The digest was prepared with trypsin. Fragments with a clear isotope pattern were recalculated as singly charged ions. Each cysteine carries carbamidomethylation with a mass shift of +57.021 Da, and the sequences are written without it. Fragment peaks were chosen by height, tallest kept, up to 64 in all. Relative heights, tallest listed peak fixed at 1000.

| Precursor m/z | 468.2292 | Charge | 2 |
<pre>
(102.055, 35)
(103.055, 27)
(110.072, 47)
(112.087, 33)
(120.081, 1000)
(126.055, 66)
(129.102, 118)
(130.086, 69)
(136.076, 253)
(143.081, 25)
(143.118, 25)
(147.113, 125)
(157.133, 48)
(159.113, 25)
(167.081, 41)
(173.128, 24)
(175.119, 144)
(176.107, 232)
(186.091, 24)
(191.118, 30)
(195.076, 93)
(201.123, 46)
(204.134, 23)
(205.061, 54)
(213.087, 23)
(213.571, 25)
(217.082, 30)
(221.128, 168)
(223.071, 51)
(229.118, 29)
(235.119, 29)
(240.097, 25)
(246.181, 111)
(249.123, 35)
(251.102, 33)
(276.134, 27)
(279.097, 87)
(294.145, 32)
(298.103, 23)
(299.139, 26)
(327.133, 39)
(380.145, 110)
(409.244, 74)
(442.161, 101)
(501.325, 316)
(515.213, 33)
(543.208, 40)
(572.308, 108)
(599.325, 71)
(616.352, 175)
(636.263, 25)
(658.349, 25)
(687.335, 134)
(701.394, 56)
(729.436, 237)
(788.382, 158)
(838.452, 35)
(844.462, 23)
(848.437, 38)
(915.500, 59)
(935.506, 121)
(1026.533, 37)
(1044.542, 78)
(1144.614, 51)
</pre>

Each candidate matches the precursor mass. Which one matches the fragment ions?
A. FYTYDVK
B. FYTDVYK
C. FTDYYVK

C; FTDYYVK. Per candidate, the matched b and y ions number 3 for A, 3 for B and 7 for C.

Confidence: 0.99
Fragment annotation: F immonium = 120.081; y1-H2O = 129.102; y1-NH3 = 130.086; Y immonium = 136.076; y1 = 147.113; int. TD = 217.082; a2 = 221.128; y2 = 246.181; b2 = 249.123; int. DY-CO = 251.102; int. DY = 279.097; int. YY-CO = 299.139; int. YY = 327.133; int. TDY = 380.145; y3 = 409.244; int. DYY = 442.161; int. TDYY = 543.208; y4 = 572.308; y5 = 687.335; y6 = 788.382